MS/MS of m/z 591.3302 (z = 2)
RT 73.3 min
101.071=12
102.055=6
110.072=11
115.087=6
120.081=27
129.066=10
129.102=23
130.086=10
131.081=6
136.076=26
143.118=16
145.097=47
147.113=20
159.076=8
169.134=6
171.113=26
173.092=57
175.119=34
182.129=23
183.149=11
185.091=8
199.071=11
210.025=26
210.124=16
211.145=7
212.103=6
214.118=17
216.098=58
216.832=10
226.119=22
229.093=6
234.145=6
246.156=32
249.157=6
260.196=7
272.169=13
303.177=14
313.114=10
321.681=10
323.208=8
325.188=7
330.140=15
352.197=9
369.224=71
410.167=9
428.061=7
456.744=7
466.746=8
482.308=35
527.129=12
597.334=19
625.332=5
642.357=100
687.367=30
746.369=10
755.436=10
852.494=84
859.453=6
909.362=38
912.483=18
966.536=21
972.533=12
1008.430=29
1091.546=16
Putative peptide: AVVPQPLGADSK (confidence 90%)
Monoisotopic mass: 1180.6452 Da | Explained intensity: 13% | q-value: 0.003 | From protein: Microtubule-associated serine/threonine-protein kinase 1 (MAST1, Q9Y2H9) | Observed mass: 1180.646 Da | Stretches of unproven order: A1-V2, P4-Q5, P6-D10
Peak identities:
ion	m/z
y7	687.367
b2	171.113
y1-H2O	129.102
y1	147.113
y9	912.483
a2	143.118
imm(Q)	101.071
y1-NH3	130.086
y9²⁺	456.744
y2	234.145
Probably co-isolated: TNNPLPLEQR [z=2] - y1 175.119, b2 216.098, y2 303.177, b3 330.140, y5 642.357, y6 755.436, y7 852.494, y8 966.536

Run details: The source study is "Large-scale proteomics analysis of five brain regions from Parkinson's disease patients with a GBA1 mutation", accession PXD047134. The material is from Homo sapiens. Digestion protease: trypsin. MS/MS on Q Exactive HF, fragmentation by HCD.